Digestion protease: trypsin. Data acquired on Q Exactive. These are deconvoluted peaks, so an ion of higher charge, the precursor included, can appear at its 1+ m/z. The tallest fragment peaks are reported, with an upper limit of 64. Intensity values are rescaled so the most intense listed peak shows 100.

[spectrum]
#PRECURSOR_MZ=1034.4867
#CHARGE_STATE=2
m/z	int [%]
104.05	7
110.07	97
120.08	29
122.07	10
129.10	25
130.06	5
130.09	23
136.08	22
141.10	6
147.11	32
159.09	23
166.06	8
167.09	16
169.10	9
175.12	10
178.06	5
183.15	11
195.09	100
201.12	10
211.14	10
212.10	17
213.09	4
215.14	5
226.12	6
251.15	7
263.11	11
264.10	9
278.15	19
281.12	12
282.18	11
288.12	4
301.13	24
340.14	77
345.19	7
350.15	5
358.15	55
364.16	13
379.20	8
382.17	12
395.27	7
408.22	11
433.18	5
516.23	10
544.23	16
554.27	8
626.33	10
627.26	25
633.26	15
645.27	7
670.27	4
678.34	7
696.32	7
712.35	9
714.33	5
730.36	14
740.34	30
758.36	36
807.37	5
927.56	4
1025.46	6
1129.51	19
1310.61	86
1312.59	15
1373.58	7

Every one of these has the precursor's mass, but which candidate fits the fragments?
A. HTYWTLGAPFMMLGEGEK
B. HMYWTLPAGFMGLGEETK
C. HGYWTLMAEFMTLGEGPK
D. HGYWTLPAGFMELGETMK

D; HGYWTLPAGFMELGETMK. b and y ions that find a matching peak: 1 for A, 1 for B, 8 for C and 11 for D.

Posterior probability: 99%
Peaks accounted for: imm M (104.05) | imm H (110.07) | imm F (120.08) | y1-H2O (129.10) | y1-NH3 (130.09) | imm Y (136.08) | internal PA-CO (141.10) | y1 (147.11) | imm W (159.09) | a2 (167.09) | internal PA (169.10) | internal LP-CO (183.15) | b2 (195.09) | internal LP (211.14) | internal TL (215.14) | internal PAG (226.12) | y2 (278.15) | internal LPA (282.18) | b3-H2O (340.14) | internal YW (350.15) | b3 (358.15) | y3 (379.20) | a4 (516.23) | b4 (544.23) | b5-H2O (627.26) | internal PAGFME (633.26) | b5 (645.27) | y6 (678.34) | y13 2+ (712.35) | a6 (730.36) | b6-H2O (740.34) | b6 (758.36) | parent-H2O 2+ (1025.46) | y12 (1310.61)